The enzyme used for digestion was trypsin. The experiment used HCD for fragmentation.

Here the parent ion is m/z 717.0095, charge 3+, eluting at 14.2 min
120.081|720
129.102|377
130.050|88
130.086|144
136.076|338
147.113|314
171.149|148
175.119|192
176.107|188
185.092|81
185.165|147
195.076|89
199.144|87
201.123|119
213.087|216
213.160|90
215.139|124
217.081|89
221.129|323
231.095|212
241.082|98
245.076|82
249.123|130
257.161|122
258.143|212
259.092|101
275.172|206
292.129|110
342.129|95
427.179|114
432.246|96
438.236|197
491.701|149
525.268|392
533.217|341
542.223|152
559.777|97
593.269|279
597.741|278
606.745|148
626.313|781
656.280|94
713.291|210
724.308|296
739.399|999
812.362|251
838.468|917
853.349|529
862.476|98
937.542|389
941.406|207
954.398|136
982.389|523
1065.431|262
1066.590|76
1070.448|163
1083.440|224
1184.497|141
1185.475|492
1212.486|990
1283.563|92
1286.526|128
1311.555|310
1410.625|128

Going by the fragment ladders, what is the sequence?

Neutral mass 2148.007 Da (precursor m/z 717.0095, 3+).

From a start of water plus a proton (19.018), the y ions read from the C-terminal end:
y1 147.113: +128.095 = K
y2 275.172: +128.059 = Q
y3 438.236: +163.064 = Y
y4 525.268: +87.032 = S
y5 626.313: +101.045 = T
y6 739.399: +113.086 = L/I
y7 838.468: +99.069 = V
y8 937.542: +99.074 = V
From: last y ion; to: whole peptide (MH+); difference: 1211.47 = unidentified residues

b series | from N-terminus | start H+ (1.007):
b(n) 593.269: +592.262 = unidentified residues
b(n) 724.308: +131.039 = M
b(n) 853.349: +129.041 = E
b(n) 982.389: +129.040 = E
b(n) 1083.440: +101.051 = T
b(n) 1212.486: +129.046 = E
b(n) 1311.555: +99.069 = V
b(n) 1410.625: +99.070 = V

What the steps support is (592.262 Da)MEETEVVLTSYQK; they leave the rest open. Each L may be isoleucine.

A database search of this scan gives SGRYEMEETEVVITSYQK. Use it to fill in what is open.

SGRYE weighs 592.261, for the gap of 592.262.
Peptide mass: 2148.004 Da (calculated).

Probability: 0.99
Annotation: 147.113 = y1, 275.172 = y2, 438.236 = y3, 525.268 = y4, 626.313 = y5, 739.399 = y6, 838.468 = y7, 937.542 = y8, 593.269 = b5, 724.308 = b6, 853.349 = b7, 427.179 = b7++, 982.389 = b8, 491.701 = b8++, 1083.440 = b9, 542.223 = b9++, 1212.486 = b10, 606.745 = b10++, 1311.555 = b11, 656.280 = b11++, 1410.625 = b12, 129.102 = y1-H2O, 130.086 = y1-NH3, 257.161 = y2-H2O, 258.143 = y2-NH3, 1065.431 = b9-H2O, 533.217 = b9-H2O++, 597.741 = b10-H2O++, 954.398 = a8, 1184.497 = a10, 1283.563 = a11, 171.149 = int. VV-CO, 185.165 = int. VI-CO, 199.144 = int. VV, 213.160 = int. VI, 215.139 = int. IT, 241.082 = int. EE-H2O, 259.092 = int. EE, 292.129 = int. YQ, 136.076 = imm Y